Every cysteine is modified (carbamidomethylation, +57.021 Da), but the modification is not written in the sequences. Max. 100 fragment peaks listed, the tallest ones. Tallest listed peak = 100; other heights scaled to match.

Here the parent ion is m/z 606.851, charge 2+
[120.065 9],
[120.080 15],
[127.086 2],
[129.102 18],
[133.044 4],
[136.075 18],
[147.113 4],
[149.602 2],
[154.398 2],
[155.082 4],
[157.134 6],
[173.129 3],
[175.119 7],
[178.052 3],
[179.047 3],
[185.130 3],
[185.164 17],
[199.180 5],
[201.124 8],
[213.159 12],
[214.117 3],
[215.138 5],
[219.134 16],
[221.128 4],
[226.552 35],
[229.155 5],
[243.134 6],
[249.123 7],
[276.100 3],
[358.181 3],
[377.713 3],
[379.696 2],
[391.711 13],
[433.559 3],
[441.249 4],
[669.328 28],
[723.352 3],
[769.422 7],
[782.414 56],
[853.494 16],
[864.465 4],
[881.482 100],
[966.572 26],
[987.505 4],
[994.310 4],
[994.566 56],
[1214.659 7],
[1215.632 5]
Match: NSRPVDLVIVT (confidence 99%)
Mods: none
Molecular formula: C53H93N15O17
Monoisotopic mass: 1211.6874 Da
Matched intensity: 61%
Cleavages seen: 6 of 10
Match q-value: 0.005
Precursor neutral mass: 1211.687 Da
Peptide ends: one end was not made by the enzyme
Order not fixed by the main ion series: N1-R3, P4-D6
Ion assignments: y1 120.065, int LV-CO 185.164, y2-H2O 201.124, int LV 213.159, y2 219.134, b3 358.181, b7²⁺ 391.711, b8²⁺ 441.249, b6 669.328, b7 782.414, b8 881.482, a9 966.572, b9 994.566

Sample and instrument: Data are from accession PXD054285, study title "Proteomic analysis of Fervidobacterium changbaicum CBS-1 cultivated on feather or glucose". In terms of species, the sample is from Fervidobacterium changbaicum. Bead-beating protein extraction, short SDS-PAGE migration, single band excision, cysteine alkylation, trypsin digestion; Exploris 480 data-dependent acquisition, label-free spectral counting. Sample details: strain: CBS-1; genome: CP026721. Proteins were cut into peptides with trypsin. Instrument of acquisition: Orbitrap Exploris 480.